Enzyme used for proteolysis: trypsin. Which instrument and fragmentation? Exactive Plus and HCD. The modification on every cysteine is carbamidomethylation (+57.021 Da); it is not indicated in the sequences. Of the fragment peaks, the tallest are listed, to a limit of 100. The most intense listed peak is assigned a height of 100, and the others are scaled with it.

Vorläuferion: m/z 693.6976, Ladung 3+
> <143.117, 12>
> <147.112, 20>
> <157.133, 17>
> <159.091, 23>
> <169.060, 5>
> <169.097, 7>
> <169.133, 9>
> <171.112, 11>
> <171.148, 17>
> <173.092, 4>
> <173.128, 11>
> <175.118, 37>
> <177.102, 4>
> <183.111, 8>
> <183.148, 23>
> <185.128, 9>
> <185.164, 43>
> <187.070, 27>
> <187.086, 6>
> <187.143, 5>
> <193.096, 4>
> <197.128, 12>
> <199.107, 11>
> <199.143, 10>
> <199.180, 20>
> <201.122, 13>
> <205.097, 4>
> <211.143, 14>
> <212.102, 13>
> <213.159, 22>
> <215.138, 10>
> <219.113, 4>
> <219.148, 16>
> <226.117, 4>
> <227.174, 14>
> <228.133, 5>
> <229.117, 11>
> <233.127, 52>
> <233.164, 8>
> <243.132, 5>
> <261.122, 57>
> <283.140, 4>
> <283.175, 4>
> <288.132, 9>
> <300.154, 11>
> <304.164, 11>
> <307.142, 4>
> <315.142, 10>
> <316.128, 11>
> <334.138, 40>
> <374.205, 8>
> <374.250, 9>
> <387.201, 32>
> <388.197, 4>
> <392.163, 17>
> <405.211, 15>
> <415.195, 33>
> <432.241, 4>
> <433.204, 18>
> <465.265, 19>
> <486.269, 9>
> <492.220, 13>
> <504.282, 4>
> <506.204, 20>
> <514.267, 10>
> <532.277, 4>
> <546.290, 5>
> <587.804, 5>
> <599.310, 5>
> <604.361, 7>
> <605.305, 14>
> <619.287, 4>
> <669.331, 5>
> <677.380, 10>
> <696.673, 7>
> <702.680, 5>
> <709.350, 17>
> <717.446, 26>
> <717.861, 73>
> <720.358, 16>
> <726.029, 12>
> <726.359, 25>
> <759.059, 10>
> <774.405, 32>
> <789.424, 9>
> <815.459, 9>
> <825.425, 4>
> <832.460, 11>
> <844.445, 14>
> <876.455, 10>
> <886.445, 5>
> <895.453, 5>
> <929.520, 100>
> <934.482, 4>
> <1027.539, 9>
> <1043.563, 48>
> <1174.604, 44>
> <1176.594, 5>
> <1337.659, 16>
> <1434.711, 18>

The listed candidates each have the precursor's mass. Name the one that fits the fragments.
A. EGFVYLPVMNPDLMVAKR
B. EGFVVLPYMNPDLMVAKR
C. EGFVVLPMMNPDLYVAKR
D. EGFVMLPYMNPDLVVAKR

Option B, EGFVVLPYMNPDLMVAKR. Ion matches (b and y): 14 for A, 19 for B, 11 for C and 5 for D.

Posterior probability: 0.99
Peak labels:
143.117	internal VA-CO
169.060	b2-H2O
171.112	internal VA
171.148	internal VV-CO
175.118	y1
177.102	internal GF-CO
183.148	internal LP-CO
185.164	internal VL-CO
187.070	b2
199.143	internal VV
201.122	internal DL-CO
205.097	internal GF
211.143	internal LP
212.102	internal NP
213.159	internal VL
229.117	internal DL
233.127	internal PY-CO
261.122	internal PY
304.164	internal GFV
316.128	b3-H2O
334.138	b3
374.205	internal LPY
374.250	y3
392.163	internal PYM
405.211	a4
415.195	b4-H2O
433.204	b4
465.265	y8^2
504.282	a5
506.204	internal PYMN
514.267	b5-H2O
532.277	b5
587.804	y10^2
604.361	y5
669.331	y11^2
709.350	y12-NH3^2
717.446	y6
717.861	y12^2
774.405	y13^2
832.460	y7
929.520	y8
1043.563	y9
1174.604	y10
1337.659	y11
1434.711	y12